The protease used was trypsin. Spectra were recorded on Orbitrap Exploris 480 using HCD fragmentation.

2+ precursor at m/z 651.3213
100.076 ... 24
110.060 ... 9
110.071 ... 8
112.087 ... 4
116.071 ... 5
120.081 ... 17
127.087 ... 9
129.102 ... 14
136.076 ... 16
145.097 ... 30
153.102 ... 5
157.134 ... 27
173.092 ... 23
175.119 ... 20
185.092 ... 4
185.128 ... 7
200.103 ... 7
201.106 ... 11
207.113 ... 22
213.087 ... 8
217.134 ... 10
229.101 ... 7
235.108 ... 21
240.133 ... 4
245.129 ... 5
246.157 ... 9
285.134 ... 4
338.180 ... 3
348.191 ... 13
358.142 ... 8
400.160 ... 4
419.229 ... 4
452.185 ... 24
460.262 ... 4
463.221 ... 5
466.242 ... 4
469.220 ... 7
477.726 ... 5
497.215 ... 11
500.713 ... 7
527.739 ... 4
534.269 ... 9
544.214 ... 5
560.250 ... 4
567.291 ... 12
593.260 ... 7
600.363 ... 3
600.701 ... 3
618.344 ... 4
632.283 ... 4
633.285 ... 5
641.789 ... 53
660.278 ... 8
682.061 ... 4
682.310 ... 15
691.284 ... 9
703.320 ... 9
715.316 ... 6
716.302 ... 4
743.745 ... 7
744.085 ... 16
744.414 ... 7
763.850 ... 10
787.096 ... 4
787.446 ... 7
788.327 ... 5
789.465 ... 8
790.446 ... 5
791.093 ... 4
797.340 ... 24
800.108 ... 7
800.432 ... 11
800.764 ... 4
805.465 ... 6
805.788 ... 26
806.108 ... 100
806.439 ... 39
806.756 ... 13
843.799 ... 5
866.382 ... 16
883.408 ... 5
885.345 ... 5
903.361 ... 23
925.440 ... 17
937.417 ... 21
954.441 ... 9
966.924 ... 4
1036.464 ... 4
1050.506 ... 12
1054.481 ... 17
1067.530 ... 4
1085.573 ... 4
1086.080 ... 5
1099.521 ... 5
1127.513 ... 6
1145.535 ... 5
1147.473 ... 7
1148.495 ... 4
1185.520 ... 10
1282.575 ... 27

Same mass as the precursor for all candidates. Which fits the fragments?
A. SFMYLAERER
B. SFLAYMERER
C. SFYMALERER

(B)
Looking at matched b and y ions, we get 6 for A, 11 for B and 6 for C.

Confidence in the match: 0.99
Fragment annotation:
- 175.119: y1
- 460.262: y3
- 883.408: y6
- 954.441: y7
- 477.726: y7++
- 1067.530: y8
- 534.269: y8++
- 235.108: b2
- 348.191: b3
- 419.229: b4
- 1127.513: b9
- 703.320: y5-NH3
- 866.382: y6-NH3
- 937.417: y7-NH3
- 1050.506: y8-NH3
- 207.113: a2
- 1099.521: a9
- 112.087: immonium R-NH3
- 120.081: immonium F
- 136.076: immonium Y
Likely also present: ATPDFHYQDPFPMEKDDTQYR/4 at m/z 651.04, with b2 173.092, y2 338.180, y3 466.242, y4 567.291, y5 682.310, y6 797.340, y7 925.440, y8 1054.481, y9 1185.520, y10 1282.575